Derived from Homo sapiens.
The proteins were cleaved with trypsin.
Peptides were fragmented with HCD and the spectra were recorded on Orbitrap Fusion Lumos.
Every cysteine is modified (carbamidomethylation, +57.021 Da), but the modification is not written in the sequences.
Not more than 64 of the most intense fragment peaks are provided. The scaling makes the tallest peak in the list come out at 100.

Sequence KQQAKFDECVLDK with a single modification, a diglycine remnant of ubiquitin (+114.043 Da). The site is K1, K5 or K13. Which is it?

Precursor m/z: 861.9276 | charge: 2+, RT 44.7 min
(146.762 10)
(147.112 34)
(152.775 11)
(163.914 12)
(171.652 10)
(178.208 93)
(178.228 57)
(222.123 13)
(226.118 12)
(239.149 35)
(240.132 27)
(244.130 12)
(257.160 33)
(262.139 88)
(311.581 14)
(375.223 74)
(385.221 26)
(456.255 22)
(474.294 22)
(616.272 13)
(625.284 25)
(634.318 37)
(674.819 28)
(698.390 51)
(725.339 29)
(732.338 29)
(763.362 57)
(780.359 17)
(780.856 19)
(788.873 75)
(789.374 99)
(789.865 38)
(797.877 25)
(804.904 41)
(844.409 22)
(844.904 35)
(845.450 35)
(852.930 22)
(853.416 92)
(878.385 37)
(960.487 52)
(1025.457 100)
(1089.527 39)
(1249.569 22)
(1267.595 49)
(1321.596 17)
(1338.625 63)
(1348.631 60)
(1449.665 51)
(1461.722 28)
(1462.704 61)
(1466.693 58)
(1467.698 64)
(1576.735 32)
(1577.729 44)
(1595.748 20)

Site = K5; peptide = KQQAK(+114.04)FDECVLDK. It is K5, and not K1, that fits y9+ at 1267.595, y10+ at 1338.625 and y11+ at 1466.693. Localization to K5 is in line with y2+ at 262.139, y3+ at 375.223 and y8+ at 1025.457; localization to K13 is not.

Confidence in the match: very strong, 99%
Assignments: y8+ at 1025.457, y12-NH3++ at 789.374, precursor-NH3++ at 853.416, y2+ at 262.139, b12++ at 788.873, y3+ at 375.223, y11+ isotope at 1467.698, y10+ at 1338.625, b10+ at 1348.631, y11+ at 1466.693, y6+ at 763.362, b7+ at 960.487, y11-NH3+ at 1449.665, b5+ at 698.390, y9+ at 1267.595, y12-NH3+ at 1577.729, b8+ at 1089.527, y7+ at 878.385, y5+ at 634.318, b6+ at 845.450, b2-H2O+ at 239.149, y1+ at 147.112, b2+ at 257.160, b12+ at 1576.735, y11-NH3++ at 725.339, b11+ at 1461.722, b10++ at 674.819, b2-NH3+ at 240.132, b3+ at 385.221, b9++ at 625.284, y12++ at 797.877, precursor-H2O++ at 852.930, y4+ at 474.294, b4+ at 456.255, b9+ at 1249.569, b12-NH3++ isotope at 780.856, y10-NH3+ at 1321.596, b12-NH3++ at 780.359, b9-H2O++ at 616.272, y2-H2O+ at 244.130